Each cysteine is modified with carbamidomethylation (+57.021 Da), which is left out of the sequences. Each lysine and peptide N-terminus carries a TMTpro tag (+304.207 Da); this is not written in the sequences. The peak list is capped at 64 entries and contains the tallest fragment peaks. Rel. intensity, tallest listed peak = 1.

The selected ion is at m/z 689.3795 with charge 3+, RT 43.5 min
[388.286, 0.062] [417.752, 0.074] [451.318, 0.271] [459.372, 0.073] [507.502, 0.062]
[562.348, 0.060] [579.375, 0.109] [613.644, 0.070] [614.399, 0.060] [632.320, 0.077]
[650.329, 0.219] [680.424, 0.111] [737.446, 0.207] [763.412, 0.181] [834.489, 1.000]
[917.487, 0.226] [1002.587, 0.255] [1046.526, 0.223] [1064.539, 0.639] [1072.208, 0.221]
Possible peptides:
* EESLATEPAPGTQK, 99%
PTMs: only the fixed ones; Chemical formula: C77[13C]14H150N18[15N]4O31; Calculated monoisotopic mass: 2065.1188 Da; Error: -1.1 ppm; Precursor neutral mass: 2065.117 Da; Residues whose order the peaks leave open: E1-S3, A5-E7, P8-A9
Fragment ions:
* 417.752 = y5^2
* 451.318 = y1
* 562.348 = y2-NH3
* 579.375 = y2
* 632.320 = b3-H2O
* 650.329 = b3
* 680.424 = y3
* 737.446 = y4
* 763.412 = b4
* 834.489 = y5
* 917.487 = b6-H2O
* 1002.587 = y7
* 1046.526 = b7-H2O
* 1064.539 = b7

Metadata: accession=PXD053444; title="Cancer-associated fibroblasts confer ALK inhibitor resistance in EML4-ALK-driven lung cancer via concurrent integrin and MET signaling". Source species: Homo sapiens. Experimental condition: run type: fraction series; extract: whole proteome (no phospho-enrichment); tmt channels: vehicle (DMSO) or ALK inhibitor (AL1), monoculture or coculture with fibroblasts, 4 replicates each; fraction: 06. Proteolysis: trypsin. The mass spectrometer was Q Exactive.